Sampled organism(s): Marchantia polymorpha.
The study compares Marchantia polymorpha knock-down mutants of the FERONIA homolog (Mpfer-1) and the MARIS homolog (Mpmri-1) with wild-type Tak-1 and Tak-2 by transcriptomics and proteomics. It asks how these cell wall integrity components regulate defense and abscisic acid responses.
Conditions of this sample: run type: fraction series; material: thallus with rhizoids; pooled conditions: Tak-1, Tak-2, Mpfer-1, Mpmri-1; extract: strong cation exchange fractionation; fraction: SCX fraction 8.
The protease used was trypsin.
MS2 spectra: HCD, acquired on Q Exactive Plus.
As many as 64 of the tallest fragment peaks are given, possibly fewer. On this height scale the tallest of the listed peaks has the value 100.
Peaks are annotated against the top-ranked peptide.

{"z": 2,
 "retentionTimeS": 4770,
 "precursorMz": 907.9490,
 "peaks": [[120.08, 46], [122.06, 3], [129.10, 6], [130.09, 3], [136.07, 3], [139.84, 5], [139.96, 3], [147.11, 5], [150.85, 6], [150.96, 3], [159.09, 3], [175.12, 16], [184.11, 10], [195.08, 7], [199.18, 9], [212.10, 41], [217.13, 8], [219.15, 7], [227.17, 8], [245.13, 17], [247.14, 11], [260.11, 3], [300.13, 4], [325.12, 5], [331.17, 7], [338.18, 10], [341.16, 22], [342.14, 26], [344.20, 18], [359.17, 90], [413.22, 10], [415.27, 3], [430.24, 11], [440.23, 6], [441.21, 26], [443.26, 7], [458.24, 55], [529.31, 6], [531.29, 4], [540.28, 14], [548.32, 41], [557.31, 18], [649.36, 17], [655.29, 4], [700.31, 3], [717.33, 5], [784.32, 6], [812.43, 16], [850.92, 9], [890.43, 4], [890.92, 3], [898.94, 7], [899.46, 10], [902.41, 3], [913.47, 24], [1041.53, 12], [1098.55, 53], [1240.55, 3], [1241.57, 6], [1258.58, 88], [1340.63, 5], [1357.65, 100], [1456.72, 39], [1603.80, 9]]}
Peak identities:
175.12: y(1)
338.18: y(2)
548.32: y(4)
649.36: y(5)
812.43: y(6)
913.47: y(7)
1041.53: y(8)
1098.55: y(9)
1258.58: y(10)
1357.65: y(11)
1456.72: y(12)
1603.80: y(13)
850.92: y(14) 2+
212.10: b(2)
359.17: b(3)
458.24: b(4)
557.31: b(5)
717.33: b(6)
902.41: b(8)
531.29: y(4)-NH3
1241.57: y(10)-NH3
1340.63: y(11)-NH3
195.08: b(2)-NH3
341.16: b(3)-H2O
342.14: b(3)-NH3
440.23: b(4)-H2O
441.21: b(4)-NH3
540.28: b(5)-NH3
700.31: b(6)-NH3
184.11: a(2)
331.17: a(3)
430.24: a(4)
529.31: a(5)
898.94: prec-H2O 2+
217.13: internal PF-CO
219.15: internal FV-CO
245.13: internal PF
247.14: internal FV
260.11: internal VC[Carbamidomethyl]
344.20: internal PFV
443.26: internal PFVV
120.08: immonium F
136.07: immonium Y
Candidates:
  NPFVVC[Carbamidomethyl]GQTYTPIYR (almost certain, 99%)
PTMs: carbamidomethylation on C6
Calculated monoisotopic mass: 1813.8821 Da
Matched intensity: 90%
Bond coverage: 13 of 14
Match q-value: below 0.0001
Neutral mass: 1813.883 Da